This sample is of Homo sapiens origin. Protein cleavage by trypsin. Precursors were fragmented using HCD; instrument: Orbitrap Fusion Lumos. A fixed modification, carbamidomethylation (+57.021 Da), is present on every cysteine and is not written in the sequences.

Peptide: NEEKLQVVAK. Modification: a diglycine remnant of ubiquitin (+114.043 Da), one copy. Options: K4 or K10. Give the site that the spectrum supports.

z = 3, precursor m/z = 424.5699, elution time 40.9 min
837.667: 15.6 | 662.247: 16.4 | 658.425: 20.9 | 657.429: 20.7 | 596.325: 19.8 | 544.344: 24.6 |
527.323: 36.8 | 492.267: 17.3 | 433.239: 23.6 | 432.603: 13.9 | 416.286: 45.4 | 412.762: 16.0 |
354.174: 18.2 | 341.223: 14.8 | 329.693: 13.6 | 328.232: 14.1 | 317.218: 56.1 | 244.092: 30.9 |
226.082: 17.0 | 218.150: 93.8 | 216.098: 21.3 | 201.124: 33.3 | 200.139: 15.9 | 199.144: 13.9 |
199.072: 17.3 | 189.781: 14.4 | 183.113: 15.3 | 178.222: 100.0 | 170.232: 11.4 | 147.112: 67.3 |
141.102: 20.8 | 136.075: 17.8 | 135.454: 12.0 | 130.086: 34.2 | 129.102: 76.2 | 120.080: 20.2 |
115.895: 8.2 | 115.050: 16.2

Modified at K4: NEEK(+114.04)LQVVAK. The fragment evidence, y1 at 147.112, y2 at 218.150 and y3 at 317.218, agrees with K4 but not with K10.

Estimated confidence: 0.99
Ions assigned: [(147.112, "y1 +K"), (218.150, "y2 +A"), (317.218, "y3 +V"), (416.286, "y4 +V"), (544.344, "y5 +Q"), (657.429, "y6 +L"), (244.092, "b2 +NE"), (129.102, "y1-H2O"), (130.086, "y1-NH3"), (200.139, "y2-H2O"), (201.124, "y2-NH3"), (527.323, "y5-NH3"), (226.082, "b2-H2O"), (216.098, "a2"), (199.144, "int VV")]